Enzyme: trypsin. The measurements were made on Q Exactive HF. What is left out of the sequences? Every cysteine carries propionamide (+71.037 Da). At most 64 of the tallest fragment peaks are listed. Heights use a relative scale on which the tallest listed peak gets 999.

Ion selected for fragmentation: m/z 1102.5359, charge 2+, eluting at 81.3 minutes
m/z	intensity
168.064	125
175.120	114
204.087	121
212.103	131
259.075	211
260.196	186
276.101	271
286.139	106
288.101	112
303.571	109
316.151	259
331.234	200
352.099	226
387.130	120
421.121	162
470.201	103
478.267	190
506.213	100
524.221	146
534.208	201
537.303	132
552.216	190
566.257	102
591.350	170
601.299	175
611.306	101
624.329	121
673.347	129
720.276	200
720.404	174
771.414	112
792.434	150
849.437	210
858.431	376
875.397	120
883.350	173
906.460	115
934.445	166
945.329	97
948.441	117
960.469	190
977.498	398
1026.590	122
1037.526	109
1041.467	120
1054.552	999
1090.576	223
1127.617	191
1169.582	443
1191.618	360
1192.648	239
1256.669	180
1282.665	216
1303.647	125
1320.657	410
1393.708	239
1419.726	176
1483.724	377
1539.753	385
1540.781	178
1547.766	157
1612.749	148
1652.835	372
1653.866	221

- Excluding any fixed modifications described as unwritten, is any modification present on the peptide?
  Yes, this peptide carries oxidation on M1 and oxidation on M3.

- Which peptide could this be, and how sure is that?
  M(ox)GM(ox)SIIEQLDPVSFSNYLK (99%)

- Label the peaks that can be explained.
  1054.552 -> y9 | 1169.582 -> y10 | 1539.753 -> y13 | 858.431 -> y7 | 1652.835 -> y14 | 1393.708 -> y12-NH3 | 352.099 -> b3 | 1282.665 -> y11 | 534.208 -> b5-H2O | 552.216 -> b5 | 260.196 -> y2 | 601.299 -> b6-CH4SO | 421.121 -> b4-H2O | 524.221 -> a5 | 537.303 -> y4 | 624.329 -> y5 | 771.414 -> y6 | 288.101 -> b3-CH4SO | 1037.526 -> y9-NH3
Likely also present: SDLEM(ox)QYETLQEELM(ox)ALK (2+, m/z 1102.00): 316.151 -> b3 | 331.234 -> y3 | 478.267 -> y4 | 591.350 -> y5 | 849.437 -> y7 | 883.350 -> b7 | 977.498 -> y8 | 1090.576 -> y9 | 1191.618 -> y10 | 1483.724 -> y12